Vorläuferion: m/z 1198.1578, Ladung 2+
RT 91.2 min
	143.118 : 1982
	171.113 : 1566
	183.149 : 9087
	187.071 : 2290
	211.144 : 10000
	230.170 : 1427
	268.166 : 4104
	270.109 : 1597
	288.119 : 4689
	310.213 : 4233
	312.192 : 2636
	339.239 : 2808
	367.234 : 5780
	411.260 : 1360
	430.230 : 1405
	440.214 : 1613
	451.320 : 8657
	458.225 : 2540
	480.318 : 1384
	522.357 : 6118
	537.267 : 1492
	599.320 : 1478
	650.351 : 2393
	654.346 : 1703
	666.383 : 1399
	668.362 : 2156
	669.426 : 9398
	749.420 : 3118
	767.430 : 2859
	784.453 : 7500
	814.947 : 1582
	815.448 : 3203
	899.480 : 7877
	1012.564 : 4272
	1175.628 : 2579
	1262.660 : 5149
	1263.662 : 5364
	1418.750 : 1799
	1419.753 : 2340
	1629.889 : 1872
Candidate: GIGETPIVPLGVSYIDDFAK[+304.2071], 99%
Modified residues: a TMTpro tag on K20
Elemental formula: C105[13C]7H176N22[15N]2O33
Calculated monoisotopic mass: 2394.3007 Da
Intensity explained: 89%
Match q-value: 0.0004
Organism: Mus musculus
Marked peaks: 143.118 = a2+ | 171.113 = b2+ | 183.149 = internal PI-CO | 187.071 = internal GE | 211.144 = internal PI | 268.166 = internal PLG | 270.109 = internal GET-H2O | 288.119 = internal GET | 310.213 = internal PIV | 312.192 = internal TPI | 367.234 = internal VPLG | 411.260 = internal TPIV | 430.230 = a5+ | 440.214 = b5-H2O+ | 451.320 = y1+ | 458.225 = b5+ | 522.357 = y2+ | 537.267 = b6-H2O+ | 650.351 = b7-H2O+ | 668.362 = b7+ | 669.426 = y3+ | 749.420 = b8-H2O+ | 767.430 = b8+ | 784.453 = y4+ | 814.947 = y12++ | 899.480 = y5+ | 1012.564 = y6+ | 1175.628 = y7+ | 1262.660 = y8+ | 1263.662 = y8+ isotope | 1418.750 = y10+ | 1419.753 = y10+ isotope

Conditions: The study's record names Acyrthosiphon pisum and Mus musculus. The sample: material: tissue membrane protein fraction (pooled TMT mix of six tissues); tmt channels: kidney, heart, brain, liver, brown adipose tissue, white adipose tissue (2 replicates each), tissue mixture; extract: SDC-ACE enriched de-palmitoylated peptides; method: TMTpro labelling, high pH RP fractionation, Orbitrap Exploris 480, HCD; fraction: high pH fraction 05. The proteins had been digested by trypsin. The peptide ions were fragmented by HCD.